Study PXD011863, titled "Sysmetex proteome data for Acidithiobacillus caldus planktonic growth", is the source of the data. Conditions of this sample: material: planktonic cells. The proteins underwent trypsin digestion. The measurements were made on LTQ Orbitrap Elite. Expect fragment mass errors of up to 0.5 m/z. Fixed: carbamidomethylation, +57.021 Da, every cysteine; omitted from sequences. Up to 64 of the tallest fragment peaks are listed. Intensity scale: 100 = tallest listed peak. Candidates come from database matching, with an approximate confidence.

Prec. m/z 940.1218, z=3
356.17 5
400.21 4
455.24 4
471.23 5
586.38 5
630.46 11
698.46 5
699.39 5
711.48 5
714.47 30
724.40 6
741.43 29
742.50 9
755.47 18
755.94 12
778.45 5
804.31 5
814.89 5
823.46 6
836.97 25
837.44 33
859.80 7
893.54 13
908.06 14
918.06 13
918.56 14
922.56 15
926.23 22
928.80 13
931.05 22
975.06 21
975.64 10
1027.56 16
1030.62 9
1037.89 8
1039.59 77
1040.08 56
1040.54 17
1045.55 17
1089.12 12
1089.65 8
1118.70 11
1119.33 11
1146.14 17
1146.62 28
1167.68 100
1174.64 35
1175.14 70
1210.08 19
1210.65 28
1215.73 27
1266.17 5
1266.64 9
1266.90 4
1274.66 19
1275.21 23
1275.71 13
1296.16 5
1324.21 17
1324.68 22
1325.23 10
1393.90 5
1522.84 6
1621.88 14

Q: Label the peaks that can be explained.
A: y12^2+ at 698.46, y13^2+ +N at 755.47, y14^2+ +Y at 836.97, y15^2+ +L at 893.54, y16^2+ +Y at 975.06, y17^2+ +E at 1039.59, y19^2+ +NV at 1146.14, y20^2+ +G at 1174.64, y21^2+ +A at 1210.08, y22^2+ +E at 1274.66, y23^2+ +V at 1324.21, b3 +[+43.0058]-QVE at 400.21, b4 +A at 471.23, b7 +GNV at 741.43, b10 +EYL at 1146.62, y17-18^2+ at 1030.62, b7-17 at 724.40, a10 at 1118.70, y18^2+ or b19^2+ at 1089.12, b7 M+1 at 742.50

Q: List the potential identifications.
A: [+43.0058]-QVEAGNVEYLYNPELATNQHINMK (probable)

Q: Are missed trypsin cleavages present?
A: Count: 0.

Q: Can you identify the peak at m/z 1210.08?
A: At m/z 1210.08 the ion is y21^2+, which denotes the last 21 residues (AGNVEYLYNPELATNQHINMK), charge 2+.